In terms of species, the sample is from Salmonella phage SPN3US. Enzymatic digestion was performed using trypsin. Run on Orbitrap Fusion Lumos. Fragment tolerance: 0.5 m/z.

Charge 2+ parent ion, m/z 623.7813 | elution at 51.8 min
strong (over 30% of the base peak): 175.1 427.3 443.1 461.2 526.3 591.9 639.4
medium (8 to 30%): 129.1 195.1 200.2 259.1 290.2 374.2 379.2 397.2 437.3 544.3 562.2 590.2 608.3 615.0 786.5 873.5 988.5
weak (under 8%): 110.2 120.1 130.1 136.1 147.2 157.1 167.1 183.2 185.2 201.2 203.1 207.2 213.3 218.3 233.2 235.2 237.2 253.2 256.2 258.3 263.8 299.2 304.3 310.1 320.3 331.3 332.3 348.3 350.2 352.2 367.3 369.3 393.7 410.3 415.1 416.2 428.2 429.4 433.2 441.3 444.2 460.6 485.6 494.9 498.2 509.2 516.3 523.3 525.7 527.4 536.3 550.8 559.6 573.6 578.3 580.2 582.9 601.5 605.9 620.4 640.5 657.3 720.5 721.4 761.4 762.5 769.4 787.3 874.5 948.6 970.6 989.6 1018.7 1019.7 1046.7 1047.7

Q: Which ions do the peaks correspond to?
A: 175.1 y1 +R, 290.2 y2 +D, 427.3 y3 +H, 526.3 y4 +V, 639.4 y5 +I, 786.5 y6 +F, 873.5 y7 +S, 437.3 y7++, 988.5 y8 +D, 259.1 b2 +[Gln->pyro-Glu]-QM[Oxidation], 374.2 b3 +D, 461.2 b4 +S, 608.3 b5 +F, 721.4 b6 +I, 410.3 y3-NH3, 509.2 y4-NH3, 970.6 y8-H2O, 443.1 b4-H2O, 590.2 b5-H2O, 433.2 a4, 580.2 a5, 615.0 p-H2O++, 110.2 immonium H, 120.1 immonium F, 428.2 y3 isotope, 527.4 y4 isotope, 640.5 y5 isotope, 787.3 y6 isotope, 874.5 y7 isotope, 989.6 y8 isotope

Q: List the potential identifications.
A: [Gln->pyro-Glu]-QM[Oxidation]DSFIVHDR
ID confidence: firm, 99%

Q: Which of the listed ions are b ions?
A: b2, b3, b4, b5 and b6.

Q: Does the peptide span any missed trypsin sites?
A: Count: 0.

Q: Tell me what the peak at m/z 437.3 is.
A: The ion at m/z 437.3 is y7++, corresponding to the last 7 residues (SFIVHDR), charge 2+.

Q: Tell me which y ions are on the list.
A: y1, y2, y3, y4, y5, y6, y7 and y8.